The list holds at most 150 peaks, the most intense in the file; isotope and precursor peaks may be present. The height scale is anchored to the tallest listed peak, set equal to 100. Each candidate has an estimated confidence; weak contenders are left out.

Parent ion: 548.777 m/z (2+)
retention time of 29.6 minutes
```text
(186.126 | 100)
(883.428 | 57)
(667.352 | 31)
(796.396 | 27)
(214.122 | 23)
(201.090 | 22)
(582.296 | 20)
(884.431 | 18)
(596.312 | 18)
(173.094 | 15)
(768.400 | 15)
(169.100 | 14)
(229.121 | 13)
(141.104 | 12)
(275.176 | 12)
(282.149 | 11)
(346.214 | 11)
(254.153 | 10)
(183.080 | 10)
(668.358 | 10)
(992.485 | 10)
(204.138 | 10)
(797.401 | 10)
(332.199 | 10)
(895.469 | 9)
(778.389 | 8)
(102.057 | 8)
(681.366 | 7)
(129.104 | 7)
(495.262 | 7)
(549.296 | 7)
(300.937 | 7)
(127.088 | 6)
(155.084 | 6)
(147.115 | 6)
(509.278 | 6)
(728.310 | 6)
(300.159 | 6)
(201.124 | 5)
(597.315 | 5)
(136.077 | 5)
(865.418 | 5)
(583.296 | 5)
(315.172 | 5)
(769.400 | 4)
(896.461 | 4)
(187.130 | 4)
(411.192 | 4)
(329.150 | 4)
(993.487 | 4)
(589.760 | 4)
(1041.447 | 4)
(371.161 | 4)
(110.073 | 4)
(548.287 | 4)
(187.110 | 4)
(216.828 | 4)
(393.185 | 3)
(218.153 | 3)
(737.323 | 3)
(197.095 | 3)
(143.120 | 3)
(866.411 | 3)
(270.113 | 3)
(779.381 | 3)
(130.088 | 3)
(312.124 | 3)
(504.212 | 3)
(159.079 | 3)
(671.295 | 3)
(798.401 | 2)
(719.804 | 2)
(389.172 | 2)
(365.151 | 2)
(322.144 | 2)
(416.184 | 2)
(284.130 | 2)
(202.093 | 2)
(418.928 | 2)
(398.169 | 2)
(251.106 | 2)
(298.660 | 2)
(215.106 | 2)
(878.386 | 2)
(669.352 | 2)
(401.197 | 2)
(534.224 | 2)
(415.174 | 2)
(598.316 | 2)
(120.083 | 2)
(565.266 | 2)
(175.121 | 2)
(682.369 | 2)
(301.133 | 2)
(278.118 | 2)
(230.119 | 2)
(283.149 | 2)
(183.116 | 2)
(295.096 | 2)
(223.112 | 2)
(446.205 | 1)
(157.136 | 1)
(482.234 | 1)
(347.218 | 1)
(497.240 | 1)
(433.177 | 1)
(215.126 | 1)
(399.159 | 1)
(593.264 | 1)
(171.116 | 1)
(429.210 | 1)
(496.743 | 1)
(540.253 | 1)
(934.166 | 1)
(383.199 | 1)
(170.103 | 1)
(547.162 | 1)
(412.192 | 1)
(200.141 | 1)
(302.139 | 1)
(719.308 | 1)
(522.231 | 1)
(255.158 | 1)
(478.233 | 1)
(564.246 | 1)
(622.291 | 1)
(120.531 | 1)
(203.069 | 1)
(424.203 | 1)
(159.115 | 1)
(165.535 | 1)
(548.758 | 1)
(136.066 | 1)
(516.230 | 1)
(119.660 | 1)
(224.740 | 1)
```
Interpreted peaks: 147.115 [y1 +K], 218.153 [y2 +A], 332.199 [y3 +N], 495.262 [y4 +Y], 582.296 [y5 +S], 681.366 [y6 +V], 768.400 [y7 +S], 883.428 [y8 +D], 214.122 [b2 +NV], 329.150 [b3 +D], 416.184 [b4 +S], 129.104 [y1-H2O], 130.088 [y1-NH3], 200.141 [y2-H2O], 201.124 [y2-NH3], 315.172 [y3-NH3], 478.233 [y4-NH3], 565.266 [y5-NH3], 865.418 [y8-H2O], 197.095 [b2-NH3], 312.124 [b3-NH3], 398.169 [b4-H2O], 399.159 [b4-NH3], 497.240 [b5-H2O], 186.126 [a2], 159.115 [internal SV-CO], 169.100 [internal SV-H2O], 187.110 [internal SV], 203.069 [internal DS], 215.106 [internal VD], 223.112 [internal SY-CO], 251.106 [internal SY], 278.118 [internal YN], 284.130 [internal VDS-H2O], 302.139 [internal VDS], 365.151 [internal SYN], 389.172 [internal DSVS], 136.077 [imm(Y)], 170.103 [internal SV-H2O iso1], 187.130 [a2 iso1], 215.126 [b2 iso1], 583.296 [y5 iso1], 682.369 [y6 iso1], 769.400 [y7 iso1], 884.431 [y8 iso1]
Peptide call: NVDSVSYNAK
Reliability: near certain, 99%
Formula: C46H73N13O18; Intensity explained: 46%; Observed mass: 1095.539 Da; Residues the ladder does not order: N1-V2
Apparently also in the isolation window: EAVEASYAAGK (2+), giving 201.090 [b2], 204.138 [y2], 275.176 [y3], 300.159 [b3], 346.214 [y4], 509.278 [y5], 596.312 [y6], 667.352 [y7], 796.396 [y8], 895.469 [y9]

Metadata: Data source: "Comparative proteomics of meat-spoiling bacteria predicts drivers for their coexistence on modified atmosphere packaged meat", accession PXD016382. Experimental condition: material: bacterial cells; medium: meat simulation medium; time: exponential growth phase. The enzyme used for digestion was trypsin. The peptide ions were fragmented by HCD; the mass spectrometer was Q Exactive HF-X.